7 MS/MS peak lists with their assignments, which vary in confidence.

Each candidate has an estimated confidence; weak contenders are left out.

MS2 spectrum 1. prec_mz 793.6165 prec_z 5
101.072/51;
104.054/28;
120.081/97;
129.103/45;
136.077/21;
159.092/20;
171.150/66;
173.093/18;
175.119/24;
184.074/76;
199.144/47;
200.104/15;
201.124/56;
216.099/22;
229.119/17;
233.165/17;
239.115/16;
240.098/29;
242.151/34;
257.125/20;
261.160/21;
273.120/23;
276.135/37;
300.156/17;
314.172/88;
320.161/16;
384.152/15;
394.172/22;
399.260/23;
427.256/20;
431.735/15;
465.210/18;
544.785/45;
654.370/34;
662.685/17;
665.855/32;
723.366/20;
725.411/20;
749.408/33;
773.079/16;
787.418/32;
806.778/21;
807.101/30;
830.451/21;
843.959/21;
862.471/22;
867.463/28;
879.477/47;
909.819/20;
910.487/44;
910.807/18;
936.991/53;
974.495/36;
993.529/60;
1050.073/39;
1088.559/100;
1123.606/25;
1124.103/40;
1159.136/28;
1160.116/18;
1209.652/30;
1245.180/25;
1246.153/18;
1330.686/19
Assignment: VVDIFQSQGMIQQATAFLLDALKDNKPEHAHLQTR selected as M+1 - very likely, 90%
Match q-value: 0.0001
Taxon: Neurospora crassa
Neutral mass: 3963.046 Da (M+1 peak)
Identified fragments: imm Q at 101.07, imm M at 104.05, imm F at 120.08, a2 at 171.15, int AT at 173.09, y1 at 175.12, b2 at 199.14, int QA at 200.10, int DI-CO at 201.12, int QS at 216.10, int DI at 229.12, int IF-CO at 233.17, int IQ at 242.15, int QQ at 257.13, int IF at 261.16, int SQG at 273.12, int FQ at 276.14, int LDA at 300.16, b3 at 314.17, int TAF at 320.16, a4 at 399.26, b4 at 427.26, y7²⁺ at 431.74, y9²⁺ at 544.79, y5 at 654.37, y17³⁺ at 662.69, y11²⁺ at 665.86, y12²⁺ at 723.37, y6 at 725.41, y19³⁺ at 749.41, y20³⁺ at 773.08, y13²⁺ at 787.42, y21³⁺ at 806.78, y22³⁺ at 830.45, y14²⁺ at 843.96, y7 at 862.47, y15²⁺ at 879.48, y16²⁺ at 936.99, b9 at 974.50, y17²⁺ at 993.53, y18²⁺ at 1050.07, y9 at 1088.56, y19²⁺ at 1123.61, y19²⁺ M+1 at 1124.10, y20²⁺ at 1159.14, y21²⁺ at 1209.65, y22²⁺ at 1245.18, y11 at 1330.69

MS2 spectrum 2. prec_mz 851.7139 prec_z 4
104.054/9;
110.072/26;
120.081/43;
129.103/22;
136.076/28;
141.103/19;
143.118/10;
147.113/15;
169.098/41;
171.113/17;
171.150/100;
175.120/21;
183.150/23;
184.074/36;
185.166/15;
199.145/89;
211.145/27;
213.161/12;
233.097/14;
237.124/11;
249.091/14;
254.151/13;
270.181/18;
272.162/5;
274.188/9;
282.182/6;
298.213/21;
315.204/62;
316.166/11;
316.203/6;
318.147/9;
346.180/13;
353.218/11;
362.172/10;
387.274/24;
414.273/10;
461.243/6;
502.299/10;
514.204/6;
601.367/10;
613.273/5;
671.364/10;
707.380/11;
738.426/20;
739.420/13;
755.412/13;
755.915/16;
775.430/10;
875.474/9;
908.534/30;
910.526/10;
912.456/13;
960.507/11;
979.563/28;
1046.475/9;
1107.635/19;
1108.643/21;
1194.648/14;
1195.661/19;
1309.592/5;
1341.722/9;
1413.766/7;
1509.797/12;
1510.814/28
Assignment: TMLVMPLFHVHGLLC[Carbamidomethyl]GLLAPLLTGGSM[Oxidation]IVPAK selected as M+1 - toss-up, 50%; TM[Oxidation]LVMPLFHVHGLLC[Carbamidomethyl]GLLAPLLTGGSMIVPAK selected as M+1 - long shot, 10%
Localization is not certain.
Neutral mass: 3402.826 Da (M+1 peak)
Identified fragments (first sequence): imm M at 104.05, imm H at 110.07, imm F at 120.08, y1-H2O at 129.10, y1 at 147.11, b2 at 233.10, y3 at 315.20, b3 at 346.18, y4 at 414.27, y9 at 875.47, b17²⁺ at 960.51

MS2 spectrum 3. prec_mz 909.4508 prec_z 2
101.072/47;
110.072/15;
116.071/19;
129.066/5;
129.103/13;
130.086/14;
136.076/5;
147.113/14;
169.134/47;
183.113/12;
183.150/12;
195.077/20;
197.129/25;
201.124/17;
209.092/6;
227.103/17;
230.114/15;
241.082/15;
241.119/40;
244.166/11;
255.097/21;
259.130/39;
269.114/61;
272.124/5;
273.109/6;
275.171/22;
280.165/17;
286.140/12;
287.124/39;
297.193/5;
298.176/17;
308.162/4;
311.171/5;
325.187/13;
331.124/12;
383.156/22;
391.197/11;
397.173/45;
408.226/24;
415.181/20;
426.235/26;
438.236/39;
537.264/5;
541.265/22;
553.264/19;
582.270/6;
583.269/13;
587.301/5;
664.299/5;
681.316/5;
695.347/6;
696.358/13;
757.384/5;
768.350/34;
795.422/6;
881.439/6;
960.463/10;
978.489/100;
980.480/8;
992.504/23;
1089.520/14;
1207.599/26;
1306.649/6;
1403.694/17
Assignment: E[Methyl]E[Methyl]QPVTQPISQDYGAK - very likely, 90%
Taxon: Neurospora crassa
Neutral mass: 1816.887 Da
Identified fragments: imm Q at 101.07, a1 at 116.07, int GA at 129.07, y1-H2O at 129.10, y1-NH3 at 130.09, imm Y at 136.08, y1 at 147.11, int PV-CO at 169.13, int PV at 197.13, y2-NH3 at 201.12, int TQ at 230.11, a2 at 259.13, b2-H2O at 269.11, int E[Methyl]Q at 272.12, y3 at 275.17, int PVT-H2O at 280.17, b2 at 287.12, int PVT at 298.18, int QPV at 325.19, int SQD at 331.12, b3-H2O at 397.17, b3 at 415.18, int QPVT at 426.24, y4 at 438.24, int PISQD at 541.27, y5 at 553.26, y6-NH3 at 664.30, y6 at 681.32, y14-H2O²⁺ at 757.38, y7 at 768.35, y8 at 881.44, y9-H2O at 960.46, y9 at 978.49, y10-NH3 at 1089.52, y11 at 1207.60, y12 at 1306.65, y13 at 1403.69

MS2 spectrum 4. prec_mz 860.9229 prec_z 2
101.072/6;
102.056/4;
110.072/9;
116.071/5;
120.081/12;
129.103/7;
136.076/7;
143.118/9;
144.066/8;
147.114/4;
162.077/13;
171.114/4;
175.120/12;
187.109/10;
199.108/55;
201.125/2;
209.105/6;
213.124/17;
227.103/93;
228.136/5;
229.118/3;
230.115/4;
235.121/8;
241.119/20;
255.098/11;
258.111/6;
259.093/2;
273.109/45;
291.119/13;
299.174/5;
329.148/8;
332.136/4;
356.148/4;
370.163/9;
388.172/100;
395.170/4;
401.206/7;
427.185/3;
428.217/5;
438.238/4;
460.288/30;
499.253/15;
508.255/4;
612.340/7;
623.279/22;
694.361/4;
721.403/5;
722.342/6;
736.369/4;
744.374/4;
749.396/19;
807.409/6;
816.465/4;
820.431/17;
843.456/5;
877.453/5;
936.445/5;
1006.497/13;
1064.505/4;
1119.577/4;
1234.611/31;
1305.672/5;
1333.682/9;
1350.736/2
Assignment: AVQEAIHAGEIDVPEE[Methyl] - very likely, 90%
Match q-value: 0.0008
Taxon: Neurospora crassa
Neutral mass: 1719.831 Da
Identified fragments: imm Q at 101.07, imm E at 102.06, imm H at 110.07, a2 at 143.12, y1-H2O at 144.07, y1 at 162.08, b2 at 171.11, int PE-CO at 199.11, int ID-CO at 201.13, int HA at 209.11, int PE at 227.10, int VQ at 228.14, int ID at 229.12, int QE-CO at 230.12, int QE at 258.11, y2-H2O at 273.11, y2 at 291.12, b3 at 299.17, int QEA at 329.15, y3-H2O at 370.16, y3 at 388.17, int HAGE at 395.17, b4 at 428.22, b5 at 499.25, b6 at 612.34, a7 at 721.40, b7 at 749.40, b8 at 820.43, b9 at 877.45, b10 at 1006.50, b11 at 1119.58, b12 at 1234.61, b13 at 1333.68

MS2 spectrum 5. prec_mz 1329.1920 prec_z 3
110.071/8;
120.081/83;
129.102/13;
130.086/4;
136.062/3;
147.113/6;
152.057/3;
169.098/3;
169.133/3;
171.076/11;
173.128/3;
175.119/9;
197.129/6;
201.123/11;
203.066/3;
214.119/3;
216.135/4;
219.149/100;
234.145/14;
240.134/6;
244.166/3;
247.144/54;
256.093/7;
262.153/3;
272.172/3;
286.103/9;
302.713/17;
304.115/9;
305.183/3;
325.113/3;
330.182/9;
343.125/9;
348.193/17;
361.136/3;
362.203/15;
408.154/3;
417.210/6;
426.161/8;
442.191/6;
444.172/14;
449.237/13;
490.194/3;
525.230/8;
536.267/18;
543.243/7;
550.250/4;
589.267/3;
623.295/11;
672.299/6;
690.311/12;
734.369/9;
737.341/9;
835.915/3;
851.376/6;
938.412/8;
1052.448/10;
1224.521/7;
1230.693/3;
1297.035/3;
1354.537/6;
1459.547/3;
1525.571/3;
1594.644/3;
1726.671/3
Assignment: FVTSDGTVNMQDSAIDDEVHMS[Phospho]GDEGDNSNNSSSGASK selected as M+1 - toss-up, 55%; FVTSDGTVNMQDS[Phospho]AIDDEVHMSGDEGDNSNNSSSGASK selected as M+1 - long shot, 20%; FVTSDGT[Phospho]VNMQDSAIDDEVHMSGDEGDNSNNSSSGASK selected as M+1 - long shot, 10%
Localization is not certain.
Taxon: Neurospora crassa
Neutral mass: 3984.554 Da (M+1 peak)
Identified fragments (first sequence): imm H at 110.07, imm F at 120.08, y1-H2O at 129.10, y1-NH3 at 130.09, y1 at 147.11, int VT-CO at 173.13, int VT at 201.12, int SD at 203.07, int VN at 214.12, y2-H2O at 216.14, a2 at 219.15, y2 at 234.15, b2 at 247.14, int TSD-H2O at 286.10, int TSD at 304.12, y3 at 305.18, b3-H2O at 330.18, b3 at 348.19, int TSDG at 361.14, y4 at 362.20, b4-H2O at 417.21, y5 at 449.24, y6 at 536.27, b5 at 550.25, b6-H2O at 589.27, y7 at 623.30, b7-H2O at 690.31, y8 at 737.34, y9 at 851.38, y10 at 938.41, y11 at 1052.45, y13 at 1224.52, y16 at 1525.57, y17-H3PO4 at 1594.64, y34-H3PO4²⁺ at 1726.67

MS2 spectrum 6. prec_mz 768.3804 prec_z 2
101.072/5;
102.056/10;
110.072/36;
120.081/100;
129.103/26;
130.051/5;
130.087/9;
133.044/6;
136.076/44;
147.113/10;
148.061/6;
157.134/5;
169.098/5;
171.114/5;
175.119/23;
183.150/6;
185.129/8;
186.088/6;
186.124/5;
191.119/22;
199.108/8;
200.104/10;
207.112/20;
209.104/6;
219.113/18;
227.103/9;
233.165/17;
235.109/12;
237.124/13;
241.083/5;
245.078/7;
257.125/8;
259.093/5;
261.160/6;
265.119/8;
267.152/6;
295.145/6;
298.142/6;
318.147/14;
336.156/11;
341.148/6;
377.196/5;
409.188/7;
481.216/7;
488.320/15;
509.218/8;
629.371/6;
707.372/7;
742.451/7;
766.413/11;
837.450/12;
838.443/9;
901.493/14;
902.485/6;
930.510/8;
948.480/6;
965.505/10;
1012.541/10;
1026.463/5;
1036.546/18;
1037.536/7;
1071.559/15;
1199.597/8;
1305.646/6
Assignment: AYTYAQAYDTVLR selected as M+1 - very likely, 90%
Neutral mass: 1534.746 Da (M+1 peak)
Identified fragments: imm Q at 101.07, imm Y at 136.08, y1 at 175.12, a2 at 207.11, b2 at 235.11, b3-H2O at 318.15, b3 at 336.16, b4-H2O at 481.22, y4 at 488.32, y6 at 766.41, y7 at 837.45, y8-NH3 at 948.48, y8 at 965.51, y9 at 1036.55, y10 at 1199.60

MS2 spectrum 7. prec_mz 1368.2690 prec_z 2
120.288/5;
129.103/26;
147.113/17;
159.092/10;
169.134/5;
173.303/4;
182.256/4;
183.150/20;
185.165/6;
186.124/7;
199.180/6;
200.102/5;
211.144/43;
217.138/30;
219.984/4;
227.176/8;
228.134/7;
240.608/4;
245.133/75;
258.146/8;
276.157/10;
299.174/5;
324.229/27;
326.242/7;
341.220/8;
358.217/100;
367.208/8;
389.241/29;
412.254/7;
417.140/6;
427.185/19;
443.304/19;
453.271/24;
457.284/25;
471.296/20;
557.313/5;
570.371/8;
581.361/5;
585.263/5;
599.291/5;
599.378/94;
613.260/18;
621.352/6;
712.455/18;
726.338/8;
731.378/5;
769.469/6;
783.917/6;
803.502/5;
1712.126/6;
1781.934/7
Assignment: IMLLVQAGKPVDDWIETLLPLLEK selected as M+1 - very likely, 85%
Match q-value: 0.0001
Taxon: Neurospora crassa
Neutral mass: 2734.523 Da (M+1 peak)
Identified fragments: y1-H2O at 129.10, y1 at 147.11, imm W at 159.09, int LP-CO at 183.15, int GK at 186.12, int LL-CO at 199.18, int QA at 200.10, int LP at 211.14, a2 at 217.14, int LL at 227.18, int VQ at 228.13, b2 at 245.13, y2-H2O at 258.15, y2 at 276.16, int VQA at 299.17, int LLP at 324.23, int LLV at 326.24, int LVQ at 341.22, b3 at 358.22, y3 at 389.24, int LVQA at 412.25, int DDW at 417.14, int PVDD at 427.19, a4 at 443.30, int PLLE at 453.27, int MLLV at 457.28, b4 at 471.30, b5 at 570.37, y5-H2O at 581.36, y5 at 599.38, int PVDDW at 613.26, y6 at 712.46, b7 at 769.47, b14²⁺ at 783.92

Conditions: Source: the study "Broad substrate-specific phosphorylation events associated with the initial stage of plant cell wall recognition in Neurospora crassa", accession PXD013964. Species: Neurospora crassa. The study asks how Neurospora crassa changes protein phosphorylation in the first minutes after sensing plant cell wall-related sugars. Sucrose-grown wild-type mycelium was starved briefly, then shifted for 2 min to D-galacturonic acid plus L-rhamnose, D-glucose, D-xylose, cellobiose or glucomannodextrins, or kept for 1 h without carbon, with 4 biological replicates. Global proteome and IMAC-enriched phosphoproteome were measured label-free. Digestion enzyme: trypsin. The spectra were recorded on Q Exactive.